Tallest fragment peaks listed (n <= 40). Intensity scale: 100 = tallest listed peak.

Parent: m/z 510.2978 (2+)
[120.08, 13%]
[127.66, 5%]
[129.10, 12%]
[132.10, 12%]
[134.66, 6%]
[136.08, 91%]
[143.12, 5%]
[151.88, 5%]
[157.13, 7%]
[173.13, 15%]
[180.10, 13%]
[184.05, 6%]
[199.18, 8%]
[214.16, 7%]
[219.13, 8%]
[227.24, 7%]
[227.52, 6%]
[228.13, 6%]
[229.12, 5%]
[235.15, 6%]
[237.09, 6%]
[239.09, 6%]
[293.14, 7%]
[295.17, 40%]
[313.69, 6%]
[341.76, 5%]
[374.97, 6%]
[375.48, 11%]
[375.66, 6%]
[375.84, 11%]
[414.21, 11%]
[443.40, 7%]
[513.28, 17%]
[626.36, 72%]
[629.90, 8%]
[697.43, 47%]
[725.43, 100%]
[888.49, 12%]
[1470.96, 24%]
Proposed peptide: RAADVLVYL (prob. 98%)
PTMs: none
Chemical formula: C47H78N12O13
Calculated monoisotopic mass: 1018.5811 Da
Bonds covered: 5 of 8
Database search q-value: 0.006
Measured neutral mass: 1018.581 Da
Assignments:
* 132.10 = y1
* 136.08 = Y immonium
* 295.17 = y2
* 313.69 = b6 2+
* 414.21 = b4
* 513.28 = b5
* 626.36 = b6
* 697.43 = a7
* 725.43 = b7
* 888.49 = b8

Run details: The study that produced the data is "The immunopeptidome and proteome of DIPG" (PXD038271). Organism of origin: Homo sapiens. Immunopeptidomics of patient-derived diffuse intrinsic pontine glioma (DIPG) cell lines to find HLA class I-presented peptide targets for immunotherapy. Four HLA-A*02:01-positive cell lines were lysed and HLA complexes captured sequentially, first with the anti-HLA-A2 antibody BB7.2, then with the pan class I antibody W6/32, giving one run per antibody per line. Experimental condition: strain: SU-DIPG43; material: cultured cells; health: diffuse intrinsic pontine glioma; medium: tumor stem medium; extract: HLA-A2 peptide pull-down (BB7.2); method: Q Exactive Plus, nanoLC-MS/MS DDA. The peptides under study were measured in the absence of a protease digestion step.